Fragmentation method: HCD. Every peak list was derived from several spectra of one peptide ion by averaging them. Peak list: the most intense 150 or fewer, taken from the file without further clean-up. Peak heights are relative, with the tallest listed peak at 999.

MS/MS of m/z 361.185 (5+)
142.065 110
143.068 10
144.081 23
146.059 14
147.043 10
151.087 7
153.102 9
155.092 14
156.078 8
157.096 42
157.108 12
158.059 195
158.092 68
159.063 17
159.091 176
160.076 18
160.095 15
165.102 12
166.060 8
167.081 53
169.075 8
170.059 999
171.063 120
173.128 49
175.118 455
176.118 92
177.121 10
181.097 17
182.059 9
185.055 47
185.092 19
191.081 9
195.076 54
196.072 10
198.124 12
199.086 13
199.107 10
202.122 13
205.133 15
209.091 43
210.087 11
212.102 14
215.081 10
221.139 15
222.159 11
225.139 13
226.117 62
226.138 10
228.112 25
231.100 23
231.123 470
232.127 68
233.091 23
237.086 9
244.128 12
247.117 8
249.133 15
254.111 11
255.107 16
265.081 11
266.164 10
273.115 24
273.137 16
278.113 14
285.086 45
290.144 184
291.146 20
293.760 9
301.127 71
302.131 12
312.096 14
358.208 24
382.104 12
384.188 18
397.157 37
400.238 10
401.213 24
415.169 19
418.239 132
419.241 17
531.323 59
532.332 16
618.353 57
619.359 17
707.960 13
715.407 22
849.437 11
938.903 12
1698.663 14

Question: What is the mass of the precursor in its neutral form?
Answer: Take the m/z, subtract 1.00728, multiply what remains by 5, and you get 1800.889 Da.

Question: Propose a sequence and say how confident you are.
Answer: WDDKKHYNPSLKDR
Match probability: 99%
Other candidates: none in contention

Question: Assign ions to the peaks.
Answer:
y1+	175.118
y2+	290.144
imm(W)	159.091
y3+	418.239
y1+ iso1	176.118
y1-NH3+	158.092
y4+	531.323
y5+	618.353
y6++	358.208
y3-NH3+	401.213
y6+	715.407
y2+ iso1	291.146
HYN internal	415.169
y3+ iso1	419.241
y5+ iso1	619.359
y4+ iso1	532.332
imm(W) iso1	160.095
y1-H2O+	157.108
y4++	266.164
y1+ iso2	177.121

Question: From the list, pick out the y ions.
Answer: y1, y2, y3, y4, y5 and y6.

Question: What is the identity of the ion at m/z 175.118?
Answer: At m/z 175.118: y1+, corresponding to the last residue (R), charge 1+.